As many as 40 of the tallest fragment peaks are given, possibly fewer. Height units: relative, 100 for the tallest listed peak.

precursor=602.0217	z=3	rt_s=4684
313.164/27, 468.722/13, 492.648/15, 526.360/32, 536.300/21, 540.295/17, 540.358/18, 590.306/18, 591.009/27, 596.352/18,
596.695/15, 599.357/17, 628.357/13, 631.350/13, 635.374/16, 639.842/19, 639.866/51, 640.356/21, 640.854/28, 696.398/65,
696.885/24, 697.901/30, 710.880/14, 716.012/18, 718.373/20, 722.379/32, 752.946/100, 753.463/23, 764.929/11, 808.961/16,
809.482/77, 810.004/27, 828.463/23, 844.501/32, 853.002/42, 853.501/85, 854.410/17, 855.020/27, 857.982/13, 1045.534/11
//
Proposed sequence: VSILLSLLDKDATFLR (confidence 99%)
PTMs: none; Monoisotopic mass: 1803.0506 Da; Precursor error: -4.1 ppm; Protein match: E3 ubiquitin-protein ligase RNF213 (LOC509283, G3N0D1); Residues: 3371-3386; Measured neutral mass: 1803.043 Da; Residues the ladder does not order: L7-K10, A12-R16
Fragment assignments:
722.379,y6
596.352,y10++
639.866,y11++
696.398,y12++
752.946,y13++
809.482,y14++
853.002,y15++
526.360,b5
599.357,b11++
631.350,y11-NH3++
844.501,y15-NH3++
853.501,y15++ 13C

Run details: The sample analysed here came from Bos taurus. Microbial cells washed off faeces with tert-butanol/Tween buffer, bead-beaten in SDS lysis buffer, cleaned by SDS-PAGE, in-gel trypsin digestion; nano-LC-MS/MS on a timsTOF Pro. The proteins underwent trypsin digestion. Instrument: timsTOF Pro.